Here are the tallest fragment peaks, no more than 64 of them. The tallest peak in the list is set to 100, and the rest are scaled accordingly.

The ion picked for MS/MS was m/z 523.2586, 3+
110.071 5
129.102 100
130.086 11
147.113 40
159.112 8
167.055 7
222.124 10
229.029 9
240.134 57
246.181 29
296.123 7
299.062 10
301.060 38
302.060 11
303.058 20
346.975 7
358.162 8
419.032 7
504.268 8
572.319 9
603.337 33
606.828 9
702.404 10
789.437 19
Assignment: EKS[+79.9663]PEKSVVEEVK
Confidence: almost certain, 99%
PTMs: phosphorylation on S3
Elemental formula: C64H111N16O27P
Precursor mass error: -0.2 ppm
Bond coverage: 7 of 12
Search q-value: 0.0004
Protein: Muscle M-line assembly protein unc-89 (unc-89, O01761)
Observed mass: 1566.754 Da
Order not shown by the fragments: E1-S3, P4-K6
Identified fragments: 129.10 is y1-18 | 130.09 is y1-17 | 147.11 is y1 | 240.13 is b2-18 | 246.18 is y2 | 358.16 is VEE internal | 504.27 is y4 | 572.32 is y10^2 | 603.34 is y5 | 606.83 is y11-98^2 | 702.40 is y6 | 789.44 is y7

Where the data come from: Origin (species): Caenorhabditis elegans. The sample: material: whole animals, neuronal proteins labelled by TurboID; genotype: pan-neuronal pkc-1(A160E) gain of function; pan-neuronal TurboID; time: young adult; extract: streptavidin-enriched proteins, phosphopeptides. The proteins were cleaved with trypsin. Fragmentation by HCD; spectra measured on Q Exactive HF.